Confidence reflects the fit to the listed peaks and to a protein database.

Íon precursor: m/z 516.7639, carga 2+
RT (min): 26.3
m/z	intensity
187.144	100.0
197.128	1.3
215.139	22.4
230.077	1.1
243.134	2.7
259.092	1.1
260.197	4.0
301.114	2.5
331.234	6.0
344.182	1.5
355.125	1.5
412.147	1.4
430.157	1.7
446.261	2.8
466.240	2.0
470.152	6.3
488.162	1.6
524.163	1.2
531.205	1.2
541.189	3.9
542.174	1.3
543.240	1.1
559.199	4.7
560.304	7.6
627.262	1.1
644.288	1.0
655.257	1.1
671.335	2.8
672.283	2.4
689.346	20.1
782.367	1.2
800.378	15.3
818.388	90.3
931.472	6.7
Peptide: TLEENDALK
Match confidence: 99%
Mods: none; Molecular formula: C43H73N11O18; Calculated monoisotopic mass: 1031.5135 Da; Bond coverage: 7 of 8; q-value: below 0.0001; Protein's organism: Chaetomium thermophilum
Annotation:
- 187.144: a2
- 818.388: y7
- 215.139: b2
- 689.346: y6
- 800.378: y7-H2O
- 560.304: y5
- 931.472: y8
- 331.234: y3
- 260.197: y2
- 446.261: y4
- 671.335: y6-H2O
- 243.134: LE internal
- 301.114: NDA internal
- 466.240: y8^2
- 430.157: ENDA internal
- 488.162: EEND internal
- 344.182: b3
- 197.128: b2-H2O
- 259.092: EE internal
- 230.077: ND internal

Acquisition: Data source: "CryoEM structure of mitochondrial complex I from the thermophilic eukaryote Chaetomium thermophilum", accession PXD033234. Material from Thermochaetoides thermophila was analysed. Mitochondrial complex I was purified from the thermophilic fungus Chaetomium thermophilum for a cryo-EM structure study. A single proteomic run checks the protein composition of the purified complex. The sample: material: purified mitochondrial complex I. Proteolysis was carried out with trypsin. Peptides were fragmented with HCD and the spectra were recorded on Orbitrap Fusion Lumos.